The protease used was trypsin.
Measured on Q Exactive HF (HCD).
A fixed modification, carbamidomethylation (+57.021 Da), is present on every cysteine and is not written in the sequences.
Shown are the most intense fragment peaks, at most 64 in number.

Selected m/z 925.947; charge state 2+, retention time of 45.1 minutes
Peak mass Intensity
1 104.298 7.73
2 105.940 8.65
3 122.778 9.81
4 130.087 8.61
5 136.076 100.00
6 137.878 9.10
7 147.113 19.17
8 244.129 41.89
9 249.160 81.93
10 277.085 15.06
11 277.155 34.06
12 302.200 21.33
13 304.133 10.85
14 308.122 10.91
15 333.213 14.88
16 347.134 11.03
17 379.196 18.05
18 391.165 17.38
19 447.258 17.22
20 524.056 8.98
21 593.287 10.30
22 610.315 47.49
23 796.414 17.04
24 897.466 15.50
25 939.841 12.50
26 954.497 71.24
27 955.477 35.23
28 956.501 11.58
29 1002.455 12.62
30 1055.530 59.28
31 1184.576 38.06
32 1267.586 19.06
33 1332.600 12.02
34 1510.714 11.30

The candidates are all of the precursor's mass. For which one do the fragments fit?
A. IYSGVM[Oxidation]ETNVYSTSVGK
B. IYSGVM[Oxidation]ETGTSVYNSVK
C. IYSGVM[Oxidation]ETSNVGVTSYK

B, sequence IYSGVM[Oxidation]ETGTSVYNSVK.

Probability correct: 0.99
Peaks accounted for:
147.113: y1
333.213: y3
447.258: y4
610.315: y5
796.414: y7
897.466: y8
954.497: y9
1055.530: y10
1184.576: y11
277.155: b2
130.087: y1-NH3
593.287: y5-NH3
249.160: a2
244.129: internal SGV
277.085: internal M[Oxidation]E
304.133: internal GVM[Oxidation]
308.122: internal YSG
391.165: internal SGVM[Oxidation]
136.076: Y immonium